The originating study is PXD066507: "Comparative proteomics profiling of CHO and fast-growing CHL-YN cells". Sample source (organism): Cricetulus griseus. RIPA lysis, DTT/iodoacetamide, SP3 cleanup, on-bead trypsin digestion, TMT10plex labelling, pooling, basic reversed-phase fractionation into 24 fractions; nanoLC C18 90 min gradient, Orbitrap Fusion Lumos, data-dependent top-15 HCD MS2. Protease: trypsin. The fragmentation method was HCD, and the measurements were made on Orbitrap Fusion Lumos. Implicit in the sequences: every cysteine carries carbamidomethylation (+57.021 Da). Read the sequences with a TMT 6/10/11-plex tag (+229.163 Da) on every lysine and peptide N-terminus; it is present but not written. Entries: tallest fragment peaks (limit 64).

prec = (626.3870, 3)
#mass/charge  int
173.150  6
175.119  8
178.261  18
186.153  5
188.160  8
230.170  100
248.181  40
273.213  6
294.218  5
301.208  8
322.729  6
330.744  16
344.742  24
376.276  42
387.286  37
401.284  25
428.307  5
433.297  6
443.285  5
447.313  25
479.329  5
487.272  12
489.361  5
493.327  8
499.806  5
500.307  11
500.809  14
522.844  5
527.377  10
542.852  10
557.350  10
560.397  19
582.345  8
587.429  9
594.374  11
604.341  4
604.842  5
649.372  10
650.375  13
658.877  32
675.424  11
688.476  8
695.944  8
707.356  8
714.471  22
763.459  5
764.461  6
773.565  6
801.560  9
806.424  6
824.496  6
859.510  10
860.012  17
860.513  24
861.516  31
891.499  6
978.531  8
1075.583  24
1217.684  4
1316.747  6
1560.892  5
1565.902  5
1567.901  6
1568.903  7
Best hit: AADGYVKPQIK [0.90]
Chemical formula: C78[13C]12H148N17[15N]3O22 | Monoisotopic mass: 1876.1391 Da | Precursor mass error: +0.1 ppm | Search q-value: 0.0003 | Precursor neutral mass: 1876.139 Da
Annotation: 376.276: y1; 489.361: y2; 714.471: y4; 695.944: y8++; 301.208: b1; 487.272: b3; 707.356: b5; 806.424: b6; 582.345: b7++; 273.213: a1; 230.170: cleaved tag
Likely also present: KTLPSSEDLAK (3+, m/z 626.05): 447.313: y2; 560.397: y3; 675.424: y4; 688.476: b2; 801.560: b3; 891.499: y6; 978.531: y7; 1075.583: y8; 1316.747: b8